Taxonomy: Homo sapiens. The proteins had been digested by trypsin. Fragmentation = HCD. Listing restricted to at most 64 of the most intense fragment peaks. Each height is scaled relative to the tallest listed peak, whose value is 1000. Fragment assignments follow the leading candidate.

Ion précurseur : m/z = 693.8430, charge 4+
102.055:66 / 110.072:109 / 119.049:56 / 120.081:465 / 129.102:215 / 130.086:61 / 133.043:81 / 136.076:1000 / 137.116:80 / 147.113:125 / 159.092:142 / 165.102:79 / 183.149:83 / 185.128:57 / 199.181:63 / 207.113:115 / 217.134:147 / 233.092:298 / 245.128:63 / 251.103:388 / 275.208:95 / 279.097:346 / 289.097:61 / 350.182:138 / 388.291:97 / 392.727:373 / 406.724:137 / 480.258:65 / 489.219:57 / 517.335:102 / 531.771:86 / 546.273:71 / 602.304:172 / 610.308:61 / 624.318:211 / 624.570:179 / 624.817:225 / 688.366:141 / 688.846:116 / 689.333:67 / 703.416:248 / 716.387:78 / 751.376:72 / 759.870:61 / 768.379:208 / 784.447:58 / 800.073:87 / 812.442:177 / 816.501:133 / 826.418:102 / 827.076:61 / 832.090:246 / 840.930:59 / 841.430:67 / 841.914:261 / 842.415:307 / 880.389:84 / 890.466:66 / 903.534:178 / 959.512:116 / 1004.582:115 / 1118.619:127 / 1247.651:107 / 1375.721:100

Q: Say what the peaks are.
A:
y1+ +K	147.113
y2+ +K	275.208
y3+ +L	388.291
y4+ +E	517.335
y5+ +W	703.416
y6+ +L	816.501
y7+ +S	903.534
y8+ +T	1004.582
y9+ +N	1118.619
y10+ +E	1247.651
y12+ +GA	1375.721
y12++	688.366
y13++ +C(+57.02)	768.379
y14++ +F	841.914
y21+++	832.090
y21++++	624.318
b2+ +YD	279.097
b7+	880.389
y1-H2O+	129.102
y1-NH3+	130.086
y13-NH3++	759.870
a2+	251.103
precursor-H2O++++	689.333
int PF-CO	217.134
int PF	245.128
int C(+57.02)GA	289.097
int PFSRN	602.304
imm(E)	102.055
imm(F)	120.081
imm(C(cam))	133.043
imm(Y)	136.076
imm(W)	159.092
y21++++ iso1	624.570
y21++++ iso2	624.817
y14++ iso1	842.415

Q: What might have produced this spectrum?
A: YDPFSRNPLFC(+57.02)GAENTSLWELKK
Confidence in the match: confident